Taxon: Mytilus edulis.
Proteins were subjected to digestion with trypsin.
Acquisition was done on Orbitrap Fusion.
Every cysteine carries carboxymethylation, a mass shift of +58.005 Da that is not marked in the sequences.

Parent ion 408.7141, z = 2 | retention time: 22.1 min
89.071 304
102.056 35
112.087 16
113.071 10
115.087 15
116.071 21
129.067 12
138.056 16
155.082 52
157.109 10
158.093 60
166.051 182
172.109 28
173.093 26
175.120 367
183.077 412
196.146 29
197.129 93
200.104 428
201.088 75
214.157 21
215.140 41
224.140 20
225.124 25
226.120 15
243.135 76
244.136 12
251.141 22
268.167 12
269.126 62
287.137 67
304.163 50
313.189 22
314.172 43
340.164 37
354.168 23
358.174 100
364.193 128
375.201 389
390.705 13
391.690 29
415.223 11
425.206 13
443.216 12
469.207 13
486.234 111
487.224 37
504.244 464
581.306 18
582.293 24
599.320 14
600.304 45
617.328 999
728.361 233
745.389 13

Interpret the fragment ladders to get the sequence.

The precursor at m/z 408.7141, charge 2+, has a neutral mass of 815.414 Da.

y-ion ladder, read starting at the C-terminus, from H2O plus a proton (19.018):
y1 175.120: +156.102 = R
y2 304.163: +129.043 = E
y3 375.201: +71.038 = A
y4 504.244: +129.043 = E
y5 617.328: +113.084 = L/I
y6 745.389: +128.061 = Q
Difference between MH+ and the last y ion: 71.03 = A

b series, reading in from the N-terminus, initial value a proton (1.007):
b2 200.104: +199.097 = maybe A + Q; order not shown
b3 313.189: +113.085 = L/I

The assignment is AQLEAER, and calculation gives its mass as 815.414 Da. These steps cannot tell L from I.

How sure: confident, 99%
Peak labels: imm(E) = 102.056, imm(R-NH3) = 112.087, y1-H2O = 157.109, y1-NH3 = 158.093, a2 = 172.109, internal-EA-CO = 173.093, y1 = 175.120, b2-NH3 = 183.077, b2 = 200.104, internal-EA = 201.088, internal-LE-CO = 215.140, internal-LE-H2O = 225.124, internal-LE = 243.135, y2-NH3 = 287.137, y2 = 304.163, b3 = 313.189, internal-LEA = 314.172, y3-NH3 = 358.174, y6-H2O++ = 364.193, y3 = 375.201, b4-NH3 = 425.206, internal-LEAE = 443.216, y4-H2O = 486.234, y4 = 504.244, y5-H2O = 599.320, y5-NH3 = 600.304, y5 = 617.328, y6-NH3 = 728.361, y6 = 745.389